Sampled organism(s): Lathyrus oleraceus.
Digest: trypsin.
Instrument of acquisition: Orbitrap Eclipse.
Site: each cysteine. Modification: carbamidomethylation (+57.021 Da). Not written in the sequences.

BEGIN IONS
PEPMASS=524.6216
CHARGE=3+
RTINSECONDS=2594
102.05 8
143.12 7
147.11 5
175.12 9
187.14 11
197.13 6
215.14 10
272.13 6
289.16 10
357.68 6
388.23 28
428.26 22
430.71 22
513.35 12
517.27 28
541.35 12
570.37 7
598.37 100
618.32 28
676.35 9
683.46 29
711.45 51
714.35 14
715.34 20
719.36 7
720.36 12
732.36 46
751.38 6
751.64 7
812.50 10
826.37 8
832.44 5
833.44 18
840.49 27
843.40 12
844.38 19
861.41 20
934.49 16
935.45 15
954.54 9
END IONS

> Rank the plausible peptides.
RLASIGLENTEVNR (0.99)

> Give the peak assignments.
m/z 175.12: y1 +R
m/z 289.16: y2 +N
m/z 388.23: y3 +V
m/z 517.27: y4 +E
m/z 618.32: y5 +T
m/z 732.36: y6 +N
m/z 861.41: y7 +E
m/z 428.26: b4
m/z 541.35: b5 +I
m/z 598.37: b6 +G
m/z 711.45: b7 +L
m/z 840.49: b8 +E
m/z 954.54: b9 +N
m/z 272.13: y2-NH3
m/z 714.35: y6-H2O
m/z 715.34: y6-NH3
m/z 357.68: y6-H2O(2+)
m/z 843.40: y7-H2O
m/z 844.38: y7-NH3
m/z 513.35: a5
m/z 570.37: a6
m/z 683.46: a7
m/z 812.50: a8
m/z 102.05: Imm-E

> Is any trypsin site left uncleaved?
The count is 1, after R1.